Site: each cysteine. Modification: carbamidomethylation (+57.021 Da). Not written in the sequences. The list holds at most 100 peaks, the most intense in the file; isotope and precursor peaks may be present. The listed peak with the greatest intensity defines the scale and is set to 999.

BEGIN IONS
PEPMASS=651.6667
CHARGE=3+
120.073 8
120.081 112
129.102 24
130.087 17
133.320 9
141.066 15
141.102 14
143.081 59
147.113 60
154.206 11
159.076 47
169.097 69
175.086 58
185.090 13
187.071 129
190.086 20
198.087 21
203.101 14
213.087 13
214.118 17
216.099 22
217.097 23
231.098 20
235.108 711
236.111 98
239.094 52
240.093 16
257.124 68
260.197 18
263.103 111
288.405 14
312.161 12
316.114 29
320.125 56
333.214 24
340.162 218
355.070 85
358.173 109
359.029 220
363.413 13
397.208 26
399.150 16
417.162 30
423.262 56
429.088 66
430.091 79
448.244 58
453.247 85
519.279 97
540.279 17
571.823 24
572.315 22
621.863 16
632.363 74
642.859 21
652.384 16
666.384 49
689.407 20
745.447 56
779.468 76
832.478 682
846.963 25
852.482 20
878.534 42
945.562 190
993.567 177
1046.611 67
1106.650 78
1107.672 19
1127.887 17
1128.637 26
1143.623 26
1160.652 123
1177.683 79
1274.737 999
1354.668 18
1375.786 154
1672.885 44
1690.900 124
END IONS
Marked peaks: y(1) 147.113; y(2) 260.197; y(3) 423.262; y(5) 666.384; y(6) 779.468; y(7) 878.534; y(8) 993.567; y(9) 1106.650; y(10) 1177.683; y(11) 1274.737; y(12) 1375.786; y(15) 1690.900; b(2) 263.103; b(3) 320.125; y(1)-H2O 129.102; y(1)-NH3 130.087; y(10)-NH3 1160.652; y(15)-H2O 1672.885; a(2) 235.108; PA-CO internal 141.102; GE-CO internal 159.076; PA internal 169.097; GE internal 187.071; ET-H2O internal 213.087; ET internal 231.098; GEE internal 316.114; PALD internal 397.208; GEET internal 417.162; imm. F 120.081; a(2)+i 236.111
ID: DFGEETPALDVLKDYLK
ID confidence: secure
PTMs: none
Share of listed intensity explained: 55%
Backbone bonds with an ion: 13 of 16
Precursor neutral mass: 1951.978 Da
Residues whose order the peaks leave open: D1-F2, K13-D14

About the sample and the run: The study's record names Spodoptera frugiperda and Trichoplusia ni. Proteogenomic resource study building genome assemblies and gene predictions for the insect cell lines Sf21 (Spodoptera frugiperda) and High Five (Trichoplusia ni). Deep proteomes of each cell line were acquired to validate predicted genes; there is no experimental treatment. Sample details: strain: High Five; material: cells; extract: tryptic peptides, high pH reversed-phase prefractionated; method: MaxQuant Andromeda peak list, HCD FTMS. Proteins were proteolysed with trypsin. Peaks come from MaxQuant's processed lists, in which most multiply charged fragments are given as 1+.